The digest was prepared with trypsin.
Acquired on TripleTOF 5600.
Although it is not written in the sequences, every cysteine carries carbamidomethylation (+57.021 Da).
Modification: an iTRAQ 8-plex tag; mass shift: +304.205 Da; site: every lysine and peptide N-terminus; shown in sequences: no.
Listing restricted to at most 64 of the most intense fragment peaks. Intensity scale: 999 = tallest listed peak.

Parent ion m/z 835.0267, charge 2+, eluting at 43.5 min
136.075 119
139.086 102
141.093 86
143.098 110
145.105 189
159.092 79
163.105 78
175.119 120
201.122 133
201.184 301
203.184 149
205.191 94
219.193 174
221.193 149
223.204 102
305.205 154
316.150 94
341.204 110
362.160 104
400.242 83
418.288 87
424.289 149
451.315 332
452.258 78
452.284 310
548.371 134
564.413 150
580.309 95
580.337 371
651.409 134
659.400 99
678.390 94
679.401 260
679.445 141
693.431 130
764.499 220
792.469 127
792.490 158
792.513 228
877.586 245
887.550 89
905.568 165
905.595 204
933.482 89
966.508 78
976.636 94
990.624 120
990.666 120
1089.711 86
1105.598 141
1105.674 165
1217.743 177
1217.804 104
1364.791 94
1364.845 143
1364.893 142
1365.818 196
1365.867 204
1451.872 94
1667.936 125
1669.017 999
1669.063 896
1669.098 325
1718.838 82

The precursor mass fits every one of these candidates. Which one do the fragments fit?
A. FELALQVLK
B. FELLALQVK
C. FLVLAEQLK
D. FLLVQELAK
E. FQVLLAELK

Candidate E. Matches among the b and y ions: 4 for A, 2 for B, 4 for C, 3 for D and 10 for E.

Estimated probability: 0.98
Ion assignments:
ion	m/z
a1	424.289
y1	451.315
b1	452.284
y2	564.413
b2	580.337
a3	651.409
b3	679.401
a4	764.499
b4	792.490
b5-H2O	887.550
b5	905.568
y6	990.666
y7	1089.711
b7	1105.674